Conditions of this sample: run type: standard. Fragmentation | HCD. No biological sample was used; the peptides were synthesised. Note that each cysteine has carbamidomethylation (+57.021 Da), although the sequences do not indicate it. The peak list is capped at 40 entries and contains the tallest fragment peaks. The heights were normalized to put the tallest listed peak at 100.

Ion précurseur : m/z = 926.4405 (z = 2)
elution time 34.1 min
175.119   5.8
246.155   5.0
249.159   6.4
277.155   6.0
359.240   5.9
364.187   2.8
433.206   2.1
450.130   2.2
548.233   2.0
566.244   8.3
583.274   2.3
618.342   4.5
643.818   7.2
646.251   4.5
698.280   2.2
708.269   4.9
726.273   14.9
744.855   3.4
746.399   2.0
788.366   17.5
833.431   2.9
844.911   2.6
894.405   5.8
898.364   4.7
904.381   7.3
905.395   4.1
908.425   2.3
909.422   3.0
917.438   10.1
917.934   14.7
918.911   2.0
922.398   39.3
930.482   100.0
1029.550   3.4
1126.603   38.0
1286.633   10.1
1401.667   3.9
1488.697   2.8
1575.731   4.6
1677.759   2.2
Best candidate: YLSSDCPVPSQCVLAR - secure
Mods: only the fixed ones | Chemical formula: C78H126N22O26S2 | Theoretical neutral mass: 1850.8655 Da | Observed mass: 1850.866 Da
Peak assignments: 175.119 y1, 246.155 y2, 249.159 a2, 277.155 b2, 359.240 y3, 364.187 b3, 433.206 b4-H2O, 450.130 int(SSDC), 548.233 b5-H2O, 566.244 b5, 618.342 y5, 643.818 y11 2+, 698.280 a6, 708.269 b6-H2O, 726.273 b6, 744.855 y13 2+, 746.399 y6, 788.366 y14 2+, 833.431 y7, 844.911 y15 2+, 894.405 a8, 904.381 b8-H2O, 917.438 p-H2O 2+, 917.934 p-NH3 2+, 922.398 b8, 930.482 y8, 1029.550 y9, 1126.603 y10, 1286.633 y11, 1401.667 y12, 1488.697 y13, 1575.731 y14, 1677.759 b15